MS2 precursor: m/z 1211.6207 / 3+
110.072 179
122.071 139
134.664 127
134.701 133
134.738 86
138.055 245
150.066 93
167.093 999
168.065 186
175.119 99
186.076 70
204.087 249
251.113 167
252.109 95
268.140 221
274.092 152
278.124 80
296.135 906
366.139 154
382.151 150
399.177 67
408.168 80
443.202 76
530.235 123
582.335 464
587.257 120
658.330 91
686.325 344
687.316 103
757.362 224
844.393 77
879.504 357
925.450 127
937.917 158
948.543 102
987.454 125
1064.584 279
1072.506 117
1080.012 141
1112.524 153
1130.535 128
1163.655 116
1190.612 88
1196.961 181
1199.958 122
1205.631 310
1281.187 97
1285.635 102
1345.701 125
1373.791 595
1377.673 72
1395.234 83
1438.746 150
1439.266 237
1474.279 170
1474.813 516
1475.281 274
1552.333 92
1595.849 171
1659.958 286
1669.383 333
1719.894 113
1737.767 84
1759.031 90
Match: H(+57.02)TFSGVASVESSSGEAFHVGKTPIVGQPSIPGGPVR (confidence 55%) / (+57.02)-HTFSGVASVESSSGEAFHVGKTPIVGQPSIPGGPVR (confidence 30%)
Too few site-determining ions to place the modification firmly.
Taxon: Bos taurus
Identified fragments (best match): 110.072 -> imm. H | 167.093 -> a1 | 175.119 -> y1 | 268.140 -> a2 | 278.124 -> b2-H2O | 296.135 -> b2 | 443.202 -> b3 | 530.235 -> b4 | 582.335 -> y6 | 587.257 -> b5 | 658.330 -> a6 | 686.325 -> b6 | 757.362 -> b7 | 844.393 -> b8 | 879.504 -> y9 | 925.450 -> b9-H2O | 937.917 -> b18²⁺ | 948.543 -> y19²⁺ | 987.454 -> b19²⁺ | 1064.584 -> y11 | 1072.506 -> b10 | 1080.012 -> b21²⁺ | 1130.535 -> b22²⁺ | 1163.655 -> y12 | 1281.187 -> y26²⁺ | 1345.701 -> y27²⁺ | 1373.791 -> y14 | 1377.673 -> b27²⁺ | 1395.234 -> y28²⁺ | 1438.746 -> y29²⁺ | 1474.279 -> y30²⁺ | 1659.958 -> y17 | 1719.894 -> y35²⁺ | 1737.767 -> b17 | 1759.031 -> y18

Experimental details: The sample was obtained from Homo sapiens. Experimental condition: strain: LN308 glioblastoma cell line; material: conditioned medium (secretome); medium: serum-free DMEM; extract: ethanol-precipitated proteins, tryptic digest. Digestion of the proteins employed trypsin. Fragmentation by HCD; spectra measured on Q Exactive.